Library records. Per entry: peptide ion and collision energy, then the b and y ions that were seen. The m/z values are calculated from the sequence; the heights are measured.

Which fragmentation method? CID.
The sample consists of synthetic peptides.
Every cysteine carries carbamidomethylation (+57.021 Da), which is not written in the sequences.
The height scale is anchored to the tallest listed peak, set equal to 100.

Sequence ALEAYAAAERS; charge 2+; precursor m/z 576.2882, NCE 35
m/z 185.13 intensidad 2 = b(2)
m/z 262.15 intensidad 3 = y(2)
m/z 302.66 intensidad 1 = y(6)++
m/z 314.17 intensidad 3 = b(3)
m/z 384.19 intensidad 1 = y(7)++
m/z 385.21 intensidad 4 = b(4)
m/z 391.19 intensidad 7 = y(3)
m/z 462.23 intensidad 11 = y(4)
m/z 484.23 intensidad 3 = y(9)++
m/z 523.77 intensidad 100 = b(10)++
m/z 533.27 intensidad 12 = y(5)
m/z 540.77 intensidad 1 = y(10)++
m/z 548.27 intensidad 9 = b(5)
m/z 604.30 intensidad 13 = y(6)
m/z 619.31 intensidad 9 = b(6)
m/z 690.35 intensidad 10 = b(7)
m/z 761.38 intensidad 7 = b(8)
m/z 767.37 intensidad 9 = y(7)
m/z 838.41 intensidad 6 = y(8)
m/z 890.43 intensidad 5 = b(9)
m/z 967.45 intensidad 5 = y(9)
m/z 1046.53 intensidad 1 = b(10)
m/z 1080.53 intensidad 1 = y(10)

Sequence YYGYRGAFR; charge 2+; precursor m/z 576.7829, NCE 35
m/z 175.12 intensidad 26 = y(1)
m/z 225.63 intensidad 1 = y(4)++
m/z 303.68 intensidad 5 = y(5)++
m/z 322.19 intensidad 6 = y(2)
m/z 327.13 intensidad 19 = b(2)
m/z 352.16 intensidad 1 = b(5)++
m/z 384.16 intensidad 18 = b(3)
m/z 385.21 intensidad 9 = y(6)++
m/z 393.22 intensidad 7 = y(3)
m/z 413.72 intensidad 27 = y(7)++
m/z 416.19 intensidad 1 = b(7)++
m/z 450.25 intensidad 69 = y(4)
m/z 489.73 intensidad 3 = b(8)++
m/z 495.25 intensidad 30 = y(8)++
m/z 547.22 intensidad 11 = b(4)
m/z 606.35 intensidad 2 = y(5)
m/z 703.32 intensidad 29 = b(5)
m/z 760.34 intensidad 3 = b(6)
m/z 769.41 intensidad 2 = y(6)
m/z 826.43 intensidad 13 = y(7)
m/z 831.38 intensidad 17 = b(7)
m/z 978.45 intensidad 100 = b(8)
m/z 989.50 intensidad 1 = y(8)

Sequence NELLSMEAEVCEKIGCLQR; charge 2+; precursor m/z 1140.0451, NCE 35
m/z 357.18 intensidad 14 = b(3)
m/z 416.26 intensidad 7 = y(3)
m/z 470.26 intensidad 6 = b(4)
m/z 557.29 intensidad 11 = b(5)
m/z 576.29 intensidad 16 = y(4)
m/z 582.29 intensidad 3 = y(9)++
m/z 631.82 intensidad 3 = y(10)++
m/z 633.31 intensidad 89 = y(5)
m/z 688.33 intensidad 3 = b(6)
m/z 696.34 intensidad 4 = y(11)++
m/z 731.86 intensidad 5 = y(12)++
m/z 746.40 intensidad 52 = y(6)
m/z 767.35 intensidad 2 = b(13)++
m/z 796.38 intensidad 9 = y(13)++
m/z 817.38 intensidad 5 = b(7)
m/z 852.40 intensidad 2 = b(15)++
m/z 861.90 intensidad 15 = y(14)++
m/z 874.49 intensidad 52 = y(7)
m/z 888.41 intensidad 8 = b(8)
m/z 905.42 intensidad 39 = y(15)++
m/z 961.96 intensidad 37 = y(16)++
m/z 1003.54 intensidad 32 = y(8)
m/z 1017.46 intensidad 16 = b(9)
m/z 1018.50 intensidad 49 = y(17)++
m/z 1052.99 intensidad 2 = b(18)++
m/z 1083.02 intensidad 10 = y(18)++
m/z 1116.52 intensidad 14 = b(10)
m/z 1163.57 intensidad 100 = y(9)
m/z 1262.63 intensidad 72 = y(10)
m/z 1276.55 intensidad 5 = b(11)
m/z 1391.68 intensidad 52 = y(11)
m/z 1405.60 intensidad 10 = b(12)
m/z 1462.71 intensidad 78 = y(12)
m/z 1533.69 intensidad 8 = b(13)
m/z 1591.76 intensidad 40 = y(13)
m/z 1646.78 intensidad 46 = b(14)
m/z 1703.80 intensidad 5 = b(15)
m/z 1722.80 intensidad 25 = y(14)
m/z 1809.83 intensidad 37 = y(15)
m/z 1863.83 intensidad 2 = b(16)
m/z 1922.91 intensidad 9 = y(16)
m/z 1976.91 intensidad 3 = b(17)

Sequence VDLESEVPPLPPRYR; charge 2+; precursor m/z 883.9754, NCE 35
m/z 328.19 intensidad 1 = b(3)
m/z 338.18 intensidad 1 = y(2)
m/z 449.77 intensidad 1 = y(7)++
m/z 457.23 intensidad 1 = b(4)
m/z 494.28 intensidad 1 = y(3)
m/z 498.29 intensidad 13 = y(8)++
m/z 544.26 intensidad 1 = b(5)
m/z 547.83 intensidad 5 = y(9)++
m/z 591.34 intensidad 1 = y(4)
m/z 612.35 intensidad 1 = y(10)++
m/z 655.86 intensidad 24 = y(11)++
m/z 673.30 intensidad 3 = b(6)
m/z 688.39 intensidad 9 = y(5)
m/z 715.39 intensidad 1 = b(13)++
m/z 720.39 intensidad 1 = y(12)++
m/z 772.37 intensidad 3 = b(7)
m/z 776.93 intensidad 100 = y(13)++
m/z 801.47 intensidad 1 = y(6)
m/z 834.44 intensidad 1 = y(14)++
m/z 869.43 intensidad 2 = b(8)
m/z 898.53 intensidad 2 = y(7)
m/z 966.48 intensidad 1 = b(9)
m/z 995.58 intensidad 12 = y(8)
m/z 1079.56 intensidad 1 = b(10)
m/z 1094.65 intensidad 2 = y(9)
m/z 1176.61 intensidad 1 = b(11)
m/z 1223.69 intensidad 1 = y(10)
m/z 1273.67 intensidad 1 = b(12)
m/z 1310.72 intensidad 1 = y(11)
m/z 1429.77 intensidad 1 = b(13)
m/z 1439.76 intensidad 1 = y(12)
m/z 1592.83 intensidad 3 = b(14)

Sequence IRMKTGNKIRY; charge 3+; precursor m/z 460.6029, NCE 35
m/z 182.08 intensidad 12 = y(1)
m/z 201.12 intensidad 2 = b(3)++
m/z 226.14 intensidad 2 = y(3)++
m/z 265.17 intensidad 2 = b(4)++
m/z 270.19 intensidad 5 = b(2)
m/z 290.18 intensidad 27 = y(4)++
m/z 315.69 intensidad 33 = b(5)++
m/z 338.18 intensidad 7 = y(2)
m/z 347.21 intensidad 6 = y(5)++
m/z 375.72 intensidad 6 = y(6)++
m/z 426.24 intensidad 9 = y(7)++
m/z 451.27 intensidad 100 = y(3)
m/z 465.27 intensidad 2 = b(8)++
m/z 490.29 intensidad 1 = y(8)++
m/z 521.81 intensidad 3 = b(9)++
m/z 529.33 intensidad 19 = b(4)
m/z 555.81 intensidad 6 = y(9)++
m/z 579.36 intensidad 17 = y(4)
m/z 599.86 intensidad 7 = b(10)++
m/z 630.38 intensidad 71 = b(5)
m/z 633.86 intensidad 2 = y(10)++
m/z 687.40 intensidad 3 = b(6)
m/z 693.40 intensidad 5 = y(5)
m/z 750.43 intensidad 6 = y(6)
m/z 801.44 intensidad 3 = b(7)
m/z 851.47 intensidad 1 = y(7)
m/z 929.53 intensidad 1 = b(8)
m/z 979.57 intensidad 1 = y(8)

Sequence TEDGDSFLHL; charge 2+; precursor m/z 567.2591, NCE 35
m/z 231.10 intensidad 32 = b(2)
m/z 269.16 intensidad 5 = y(2)
m/z 308.68 intensidad 1 = y(5)++
m/z 346.12 intensidad 9 = b(3)
m/z 366.19 intensidad 1 = y(6)++
m/z 382.24 intensidad 4 = y(3)
m/z 394.70 intensidad 1 = y(7)++
m/z 403.15 intensidad 2 = b(4)
m/z 452.21 intensidad 1 = y(8)++
m/z 501.71 intensidad 12 = b(9)++
m/z 516.74 intensidad 2 = y(9)++
m/z 518.17 intensidad 9 = b(5)
m/z 529.31 intensidad 7 = y(4)
m/z 605.20 intensidad 2 = b(6)
m/z 616.35 intensidad 15 = y(5)
m/z 731.37 intensidad 5 = y(6)
m/z 752.27 intensidad 2 = b(7)
m/z 788.39 intensidad 19 = y(7)
m/z 865.36 intensidad 2 = b(8)
m/z 903.42 intensidad 100 = y(8)
m/z 1002.42 intensidad 1 = b(9)
m/z 1032.46 intensidad 1 = y(9)

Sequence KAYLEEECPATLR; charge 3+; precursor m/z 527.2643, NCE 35
m/z 175.12 intensidad 1 = y(1)
m/z 182.10 intensidad 1 = b(3)++
m/z 195.13 intensidad 1 = y(3)++
m/z 200.14 intensidad 1 = b(2)
m/z 230.65 intensidad 1 = y(4)++
m/z 279.17 intensidad 44 = y(5)++
m/z 288.20 intensidad 2 = y(2)
m/z 303.17 intensidad 1 = b(5)++
m/z 359.19 intensidad 17 = y(6)++
m/z 363.20 intensidad 2 = b(3)
m/z 367.69 intensidad 1 = b(6)++
m/z 389.25 intensidad 10 = y(3)
m/z 423.71 intensidad 4 = y(7)++
m/z 432.21 intensidad 8 = b(7)++
m/z 460.29 intensidad 9 = y(4)
m/z 476.29 intensidad 8 = b(4)
m/z 488.23 intensidad 4 = y(8)++
m/z 512.23 intensidad 74 = b(8)++
m/z 552.75 intensidad 2 = y(9)++
m/z 557.34 intensidad 100 = y(5)
m/z 560.75 intensidad 2 = b(9)++
m/z 596.27 intensidad 8 = b(10)++
m/z 605.33 intensidad 9 = b(5)
m/z 609.30 intensidad 2 = y(10)++
m/z 646.79 intensidad 3 = b(11)++
m/z 690.83 intensidad 3 = y(11)++
m/z 703.34 intensidad 1 = b(12)++
m/z 717.37 intensidad 9 = y(6)
m/z 726.35 intensidad 2 = y(12)++
m/z 734.37 intensidad 6 = b(6)
m/z 846.41 intensidad 2 = y(7)
m/z 863.41 intensidad 12 = b(7)
m/z 975.46 intensidad 1 = y(8)
m/z 1023.45 intensidad 15 = b(8)
m/z 1120.50 intensidad 1 = b(9)
m/z 1191.54 intensidad 1 = b(10)

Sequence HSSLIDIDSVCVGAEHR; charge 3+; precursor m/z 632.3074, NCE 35
m/z 213.11 intensidad 1 = b(4)++
m/z 221.11 intensidad 1 = y(3)++
m/z 225.10 intensidad 8 = b(2)
m/z 256.63 intensidad 3 = y(4)++
m/z 269.65 intensidad 1 = b(5)++
m/z 285.14 intensidad 8 = y(5)++
m/z 312.13 intensidad 19 = b(3)
m/z 312.18 intensidad 19 = y(2)
m/z 334.68 intensidad 6 = y(6)++
m/z 383.71 intensidad 14 = b(7)++
m/z 414.69 intensidad 25 = y(7)++
m/z 425.21 intensidad 5 = b(4)
m/z 441.22 intensidad 14 = y(3)
m/z 441.22 intensidad 14 = b(8)++
m/z 464.23 intensidad 11 = y(8)++
m/z 484.74 intensidad 8 = b(9)++
m/z 507.74 intensidad 25 = y(9)++
m/z 512.26 intensidad 20 = y(4)
m/z 534.27 intensidad 4 = b(10)++
m/z 538.30 intensidad 21 = b(5)
m/z 565.26 intensidad 8 = y(10)++
m/z 569.28 intensidad 100 = y(5)
m/z 614.29 intensidad 32 = b(11)++
m/z 621.80 intensidad 26 = y(11)++
m/z 653.33 intensidad 28 = b(6)
m/z 663.82 intensidad 4 = b(12)++
m/z 668.35 intensidad 45 = y(6)
m/z 679.31 intensidad 7 = y(12)++
m/z 692.33 intensidad 2 = b(13)++
m/z 735.85 intensidad 9 = y(13)++
m/z 766.41 intensidad 14 = b(7)
m/z 792.37 intensidad 10 = b(15)++
m/z 792.40 intensidad 10 = y(14)++
m/z 828.38 intensidad 67 = y(7)
m/z 835.91 intensidad 78 = y(15)++
m/z 860.90 intensidad 6 = b(16)++
m/z 879.43 intensidad 50 = y(16)++
m/z 881.44 intensidad 18 = b(8)
m/z 927.45 intensidad 5 = y(8)
m/z 968.47 intensidad 12 = b(9)
m/z 1014.48 intensidad 6 = y(9)
m/z 1067.54 intensidad 15 = b(10)
m/z 1129.51 intensidad 5 = y(10)
m/z 1227.57 intensidad 6 = b(11)
m/z 1242.59 intensidad 1 = y(11)
m/z 1326.64 intensidad 2 = b(12)
m/z 1357.62 intensidad 1 = y(12)
m/z 1383.66 intensidad 1 = b(13)
m/z 1454.69 intensidad 1 = b(14)
m/z 1583.74 intensidad 1 = b(15)
m/z 1583.78 intensidad 1 = y(14)

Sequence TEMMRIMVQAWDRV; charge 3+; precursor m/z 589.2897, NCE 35
m/z 195.11 intensidad 1 = y(3)++
m/z 231.10 intensidad 9 = b(2)
m/z 274.19 intensidad 2 = y(2)
m/z 288.15 intensidad 2 = y(4)++
m/z 323.67 intensidad 2 = y(5)++
m/z 325.14 intensidad 2 = b(5)++
m/z 362.14 intensidad 2 = b(3)
m/z 387.70 intensidad 8 = y(6)++
m/z 389.21 intensidad 6 = y(3)
m/z 437.23 intensidad 6 = y(7)++
m/z 447.21 intensidad 6 = b(7)++
m/z 493.18 intensidad 4 = b(4)
m/z 496.74 intensidad 19 = b(8)++
m/z 502.75 intensidad 7 = y(8)++
m/z 559.29 intensidad 7 = y(9)++
m/z 560.77 intensidad 28 = b(9)++
m/z 575.29 intensidad 53 = y(4)
m/z 596.29 intensidad 4 = b(10)++
m/z 637.35 intensidad 6 = y(10)++
m/z 646.33 intensidad 24 = y(5)
m/z 649.28 intensidad 2 = b(5)
m/z 689.33 intensidad 9 = b(11)++
m/z 702.87 intensidad 14 = y(11)++
m/z 746.84 intensidad 4 = b(12)++
m/z 762.36 intensidad 6 = b(6)
m/z 768.39 intensidad 100 = y(12)++
m/z 774.39 intensidad 16 = y(6)
m/z 824.89 intensidad 5 = b(13)++
m/z 832.91 intensidad 1 = y(13)++
m/z 873.46 intensidad 5 = y(7)
m/z 893.40 intensidad 8 = b(7)
m/z 992.47 intensidad 8 = b(8)
m/z 1004.50 intensidad 1 = y(8)
m/z 1117.58 intensidad 1 = y(9)
m/z 1120.53 intensidad 1 = b(9)
m/z 1191.57 intensidad 1 = b(10)

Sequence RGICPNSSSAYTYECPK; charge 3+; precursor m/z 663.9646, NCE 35
m/z 214.13 intensidad 1 = b(2)
m/z 244.13 intensidad 7 = b(4)++
m/z 244.17 intensidad 7 = y(2)
m/z 292.65 intensidad 1 = b(5)++
m/z 327.21 intensidad 4 = b(3)
m/z 349.67 intensidad 4 = b(6)++
m/z 393.19 intensidad 13 = b(7)++
m/z 399.18 intensidad 5 = y(6)++
m/z 404.20 intensidad 36 = y(3)
m/z 436.71 intensidad 7 = b(8)++
m/z 480.71 intensidad 25 = y(7)++
m/z 487.24 intensidad 13 = b(4)
m/z 515.74 intensidad 41 = b(10)++
m/z 533.24 intensidad 45 = y(4)
m/z 559.74 intensidad 7 = y(9)++
m/z 584.30 intensidad 3 = b(5)
m/z 597.27 intensidad 97 = b(11)++
m/z 603.26 intensidad 6 = y(10)++
m/z 647.80 intensidad 81 = b(12)++
m/z 696.30 intensidad 72 = y(5)
m/z 698.34 intensidad 8 = b(6)
m/z 729.33 intensidad 24 = b(13)++
m/z 752.32 intensidad 6 = y(13)++
m/z 785.37 intensidad 15 = b(7)
m/z 793.85 intensidad 100 = b(14)++
m/z 797.35 intensidad 72 = y(6)
m/z 832.34 intensidad 3 = y(14)++
m/z 872.40 intensidad 8 = b(8)
m/z 873.86 intensidad 29 = b(15)++
m/z 917.39 intensidad 2 = y(16)++
m/z 922.39 intensidad 6 = b(16)++
m/z 959.44 intensidad 10 = b(9)
m/z 960.41 intensidad 59 = y(7)
m/z 1030.47 intensidad 26 = b(10)
m/z 1031.45 intensidad 19 = y(8)
m/z 1118.48 intensidad 6 = y(9)
m/z 1193.54 intensidad 4 = b(11)
m/z 1205.51 intensidad 1 = y(10)
m/z 1292.55 intensidad 1 = y(11)
m/z 1294.58 intensidad 1 = b(12)

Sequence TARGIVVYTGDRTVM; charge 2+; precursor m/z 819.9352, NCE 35
m/z 249.13 intensidad 1 = y(2)
m/z 329.19 intensidad 14 = b(3)
m/z 349.22 intensidad 2 = b(7)++
m/z 350.17 intensidad 3 = y(3)
m/z 386.21 intensidad 7 = b(4)
m/z 390.19 intensidad 1 = y(7)++
m/z 481.28 intensidad 4 = b(9)++
m/z 499.30 intensidad 14 = b(5)
m/z 506.28 intensidad 72 = y(4)
m/z 521.26 intensidad 7 = y(9)++
m/z 567.30 intensidad 10 = b(11)++
m/z 598.37 intensidad 18 = b(6)
m/z 621.30 intensidad 17 = y(5)
m/z 627.33 intensidad 10 = y(11)++
m/z 645.35 intensidad 79 = b(12)++
m/z 678.32 intensidad 22 = y(6)
m/z 695.88 intensidad 21 = b(13)++
m/z 697.44 intensidad 45 = b(7)
m/z 733.89 intensidad 17 = y(13)++
m/z 745.41 intensidad 27 = b(14)++
m/z 769.41 intensidad 23 = y(14)++
m/z 779.37 intensidad 30 = y(7)
m/z 860.50 intensidad 32 = b(8)
m/z 942.43 intensidad 34 = y(8)
m/z 961.55 intensidad 13 = b(9)
m/z 1018.57 intensidad 10 = b(10)
m/z 1041.50 intensidad 31 = y(9)
m/z 1133.59 intensidad 100 = b(11)
m/z 1140.57 intensidad 28 = y(10)
m/z 1253.66 intensidad 6 = y(11)
m/z 1289.70 intensidad 3 = b(12)
m/z 1310.68 intensidad 41 = y(12)
m/z 1489.81 intensidad 1 = b(14)